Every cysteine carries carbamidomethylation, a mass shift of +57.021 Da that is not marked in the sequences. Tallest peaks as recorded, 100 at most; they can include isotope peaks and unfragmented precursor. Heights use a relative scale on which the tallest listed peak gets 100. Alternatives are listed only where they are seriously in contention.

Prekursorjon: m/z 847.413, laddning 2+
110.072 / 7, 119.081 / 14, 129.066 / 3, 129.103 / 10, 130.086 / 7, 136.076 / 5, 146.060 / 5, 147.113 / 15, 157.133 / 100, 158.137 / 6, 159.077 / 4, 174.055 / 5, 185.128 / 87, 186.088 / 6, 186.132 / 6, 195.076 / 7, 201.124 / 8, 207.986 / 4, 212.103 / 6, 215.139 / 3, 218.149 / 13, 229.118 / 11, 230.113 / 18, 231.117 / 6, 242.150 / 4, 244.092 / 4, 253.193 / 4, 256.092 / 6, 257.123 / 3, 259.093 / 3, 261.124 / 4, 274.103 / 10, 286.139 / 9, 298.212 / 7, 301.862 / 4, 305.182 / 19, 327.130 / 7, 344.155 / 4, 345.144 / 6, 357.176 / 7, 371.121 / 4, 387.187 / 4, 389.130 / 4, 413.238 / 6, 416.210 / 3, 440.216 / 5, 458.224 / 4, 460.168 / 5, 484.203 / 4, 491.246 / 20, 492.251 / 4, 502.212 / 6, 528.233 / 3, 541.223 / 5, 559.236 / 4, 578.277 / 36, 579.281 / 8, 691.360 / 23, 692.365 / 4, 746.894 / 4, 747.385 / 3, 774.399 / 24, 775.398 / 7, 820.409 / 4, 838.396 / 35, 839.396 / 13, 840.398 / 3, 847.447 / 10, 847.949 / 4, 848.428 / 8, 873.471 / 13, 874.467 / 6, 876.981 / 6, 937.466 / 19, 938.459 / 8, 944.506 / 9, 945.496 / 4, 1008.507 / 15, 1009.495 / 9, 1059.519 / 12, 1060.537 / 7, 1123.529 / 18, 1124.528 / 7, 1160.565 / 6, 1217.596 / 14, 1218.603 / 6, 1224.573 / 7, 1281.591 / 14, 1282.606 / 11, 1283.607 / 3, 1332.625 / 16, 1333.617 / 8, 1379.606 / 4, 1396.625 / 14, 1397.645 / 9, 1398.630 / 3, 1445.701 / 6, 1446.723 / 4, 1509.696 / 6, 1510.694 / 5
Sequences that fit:
- AILDGTDAVM[+15.9949]LSGESAK (prob. 90%)
Molecular formula: C70H120N18O28S; Backbone bonds with an ion: 14 of 16; Termini: one end was not made by the enzyme; Order not shown by the fragments: A1-I2, G13-E14
Interpreted peaks: y(1)-H2O at 129.103, y(1)-NH3 at 130.086, y(1) at 147.113, a(2) at 157.133, a(2) iso1 at 158.137, internal-GT at 159.077, b(2) at 185.128, b(2) iso1 at 186.132, y(2)-NH3 at 201.124, y(2) at 218.149, internal-LD at 229.118, internal-DGT-H2O at 256.092, internal-M[+15.9949]L at 261.124, internal-DGT at 274.103, internal-LDG at 286.139, b(3) at 298.212, y(3) at 305.182, internal-LDGT at 387.187, internal-DGTD at 389.130, b(4) at 413.238, y(4)-H2O at 416.210, y(5) at 491.246, y(5) iso1 at 492.251, y(6) at 578.277, y(6) iso1 at 579.281, y(7) at 691.360, y(7) iso1 at 692.365, y(8)-CH4SO at 774.399, y(8)-CH4SO iso1 at 775.398, y(8) at 838.396, y(8) iso1 at 839.396, y(8) iso2 at 840.398, y(9)-CH4SO at 873.471, y(9)-CH4SO iso1 at 874.467, y(9) at 937.466, y(10)-CH4SO at 944.506, y(10) at 1008.507, y(11) at 1123.529, y(11) iso1 at 1124.528, y(13)-CH4SO at 1217.596, y(13)-CH4SO iso1 at 1218.603, y(12) at 1224.573, y(13) at 1281.591, y(14)-CH4SO at 1332.625, y(14)-CH4SO iso1 at 1333.617, y(14)-NH3 at 1379.606, y(14) at 1396.625, y(15)-CH4SO at 1445.701, y(15) at 1509.696, y(15) iso1 at 1510.694

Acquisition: Proteins were digested with trypsin. The spectra come from Q Exactive, and fragmentation was by HCD.